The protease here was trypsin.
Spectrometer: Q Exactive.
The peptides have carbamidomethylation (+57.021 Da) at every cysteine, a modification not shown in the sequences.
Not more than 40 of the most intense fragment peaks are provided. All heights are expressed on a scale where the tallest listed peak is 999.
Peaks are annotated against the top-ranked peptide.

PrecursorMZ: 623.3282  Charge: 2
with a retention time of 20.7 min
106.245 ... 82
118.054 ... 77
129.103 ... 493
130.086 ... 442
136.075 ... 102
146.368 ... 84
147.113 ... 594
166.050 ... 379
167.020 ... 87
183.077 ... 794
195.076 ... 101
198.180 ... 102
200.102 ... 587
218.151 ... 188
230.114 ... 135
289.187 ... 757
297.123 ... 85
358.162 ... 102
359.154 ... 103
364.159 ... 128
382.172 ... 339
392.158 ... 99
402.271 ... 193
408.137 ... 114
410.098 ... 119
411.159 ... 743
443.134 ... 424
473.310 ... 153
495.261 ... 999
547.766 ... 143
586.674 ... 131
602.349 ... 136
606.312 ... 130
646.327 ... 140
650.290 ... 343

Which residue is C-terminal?
It is lysine (K).

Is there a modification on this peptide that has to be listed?
No, none.

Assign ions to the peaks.
129.103: y(1)-H2O
130.086: y(1)-NH3
147.113: y(1)
183.077: b(2)-NH3
200.102: b(2)
218.151: y(2)
230.114: int TQ
289.187: y(3)
297.123: b(3)-NH3
359.154: int TQE
402.271: y(4)
473.310: y(5)
602.349: y(6)

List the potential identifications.
AQNTTQEAIAAK - 99%

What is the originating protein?
Helix-turn-helix transcriptional regulator (FUT82_07875, A0AAE6M6T5, Treponema phagedenis), residues 17 to 28 (not unique: other genes encoding it, 1).

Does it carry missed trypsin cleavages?
Missed cleavages: none.